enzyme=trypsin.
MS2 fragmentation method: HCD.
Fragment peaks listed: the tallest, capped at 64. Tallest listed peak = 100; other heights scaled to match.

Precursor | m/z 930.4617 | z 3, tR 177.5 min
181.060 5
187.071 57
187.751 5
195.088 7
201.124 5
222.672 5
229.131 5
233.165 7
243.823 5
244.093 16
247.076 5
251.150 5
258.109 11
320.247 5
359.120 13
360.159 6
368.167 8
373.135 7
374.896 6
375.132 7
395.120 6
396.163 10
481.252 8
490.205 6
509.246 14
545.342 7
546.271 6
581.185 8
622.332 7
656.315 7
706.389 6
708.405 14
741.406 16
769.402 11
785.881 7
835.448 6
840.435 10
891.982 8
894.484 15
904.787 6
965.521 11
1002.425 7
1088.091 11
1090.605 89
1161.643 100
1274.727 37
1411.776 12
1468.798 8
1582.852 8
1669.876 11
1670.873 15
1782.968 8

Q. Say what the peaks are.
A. 187.071 b(2), 195.088 int GH, 201.124 int LS, 229.131 y(2)-17, 244.093 int DQ, 247.076 int DM, 251.150 int HI, 258.109 b(3), 359.120 int DQD, 360.159 int DML, 373.135 b(4), 375.132 int QDM, 396.163 int SNGH, 545.342 y(5), 546.271 int PVWY, 708.405 y(6), 835.448 y(15)^2+, 891.982 y(16)^2+, 894.484 y(7), 965.521 y(17)^2+, 1090.605 y(9), 1161.643 y(10), 1274.727 y(11), 1411.776 y(12), 1468.798 y(13), 1582.852 y(14), 1669.876 y(15), 1670.873 y(15) 13C, 1782.968 y(16)

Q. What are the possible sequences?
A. GEADQDMLFLSNGHIAPVWYSVLAR
Conf.: confident

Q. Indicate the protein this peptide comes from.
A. Transketolase, N-terminal subunit (CT0963, Q8KDT1), residues 75 to 99.

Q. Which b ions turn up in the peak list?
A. b2, b3 and b4.